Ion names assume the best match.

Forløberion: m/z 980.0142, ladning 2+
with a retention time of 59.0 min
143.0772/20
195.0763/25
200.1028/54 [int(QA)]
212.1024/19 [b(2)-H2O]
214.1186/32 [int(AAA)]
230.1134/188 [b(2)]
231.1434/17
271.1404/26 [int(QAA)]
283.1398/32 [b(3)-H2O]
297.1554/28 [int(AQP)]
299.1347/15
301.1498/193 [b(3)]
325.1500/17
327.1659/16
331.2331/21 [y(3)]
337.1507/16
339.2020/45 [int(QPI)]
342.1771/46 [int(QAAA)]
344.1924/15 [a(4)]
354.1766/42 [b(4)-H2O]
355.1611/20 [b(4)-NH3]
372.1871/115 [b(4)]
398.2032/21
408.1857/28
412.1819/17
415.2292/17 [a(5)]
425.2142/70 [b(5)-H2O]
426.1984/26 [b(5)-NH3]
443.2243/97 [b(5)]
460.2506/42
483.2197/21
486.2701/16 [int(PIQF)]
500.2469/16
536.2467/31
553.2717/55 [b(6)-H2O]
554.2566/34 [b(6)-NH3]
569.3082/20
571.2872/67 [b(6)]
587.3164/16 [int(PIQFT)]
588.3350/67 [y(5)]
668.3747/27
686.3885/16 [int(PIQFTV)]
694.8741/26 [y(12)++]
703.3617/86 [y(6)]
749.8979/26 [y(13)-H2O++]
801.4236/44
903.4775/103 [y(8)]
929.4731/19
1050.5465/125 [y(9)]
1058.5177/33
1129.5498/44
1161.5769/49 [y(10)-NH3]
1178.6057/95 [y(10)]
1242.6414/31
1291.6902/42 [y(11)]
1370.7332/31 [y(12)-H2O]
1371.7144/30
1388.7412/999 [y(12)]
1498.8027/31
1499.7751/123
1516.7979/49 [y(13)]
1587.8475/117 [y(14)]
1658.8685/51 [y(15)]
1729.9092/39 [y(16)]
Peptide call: TQAAAQPIQFTVDQEALK (very high)
PTMs: none | Formula: C86H139N23O29 | Precursor error: +1.5 ppm | Bonds covered: 12 of 17 | Taxon: Sordaria macrospora | Stretches of unproven order: T1-Q2, T11-V12, Q14-E15, A16-K18

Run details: The sample under study is from Sordaria macrospora. The digesting enzyme was trypsin.